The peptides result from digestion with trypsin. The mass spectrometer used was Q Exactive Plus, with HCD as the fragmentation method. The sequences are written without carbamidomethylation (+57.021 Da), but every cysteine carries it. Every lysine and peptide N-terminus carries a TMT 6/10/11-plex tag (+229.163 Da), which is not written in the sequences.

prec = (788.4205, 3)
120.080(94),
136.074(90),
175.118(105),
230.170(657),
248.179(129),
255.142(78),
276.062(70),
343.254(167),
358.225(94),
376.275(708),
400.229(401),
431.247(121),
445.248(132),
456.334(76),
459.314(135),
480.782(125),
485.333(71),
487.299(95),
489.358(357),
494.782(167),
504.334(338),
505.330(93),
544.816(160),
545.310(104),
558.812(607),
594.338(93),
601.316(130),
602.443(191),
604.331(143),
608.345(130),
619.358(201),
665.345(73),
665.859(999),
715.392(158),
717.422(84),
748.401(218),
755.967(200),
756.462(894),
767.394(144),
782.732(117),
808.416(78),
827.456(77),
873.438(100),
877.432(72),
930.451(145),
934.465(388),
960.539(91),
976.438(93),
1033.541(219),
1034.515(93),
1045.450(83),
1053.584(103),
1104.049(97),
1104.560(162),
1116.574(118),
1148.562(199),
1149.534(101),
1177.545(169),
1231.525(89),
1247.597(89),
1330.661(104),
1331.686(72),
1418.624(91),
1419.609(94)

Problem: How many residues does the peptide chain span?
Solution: A total of 16 residues.

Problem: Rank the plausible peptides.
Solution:
1) RVPCFVQVDVGEEDQK | secure

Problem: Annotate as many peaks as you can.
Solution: Imm-F = 120.080, intact tag = 230.170, y1 = 376.275, b5^2+ = 445.248, b2 = 485.333, y2-NH3 = 487.299, b6^2+ = 494.782, y2 = 504.334, b7^2+ = 558.812, b8^2+ = 608.345, y3 = 619.358, b9^2+ = 665.859, b10^2+ = 715.392, y4 = 748.401, precursor-NH3^3+ = 782.732, b12^2+ = 808.416, b14^2+ = 930.451, y6 = 934.465, y7 = 1033.541, y8 = 1148.562

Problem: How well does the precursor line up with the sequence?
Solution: We calculate m/z 788.4192, so the error is +1.7 ppm.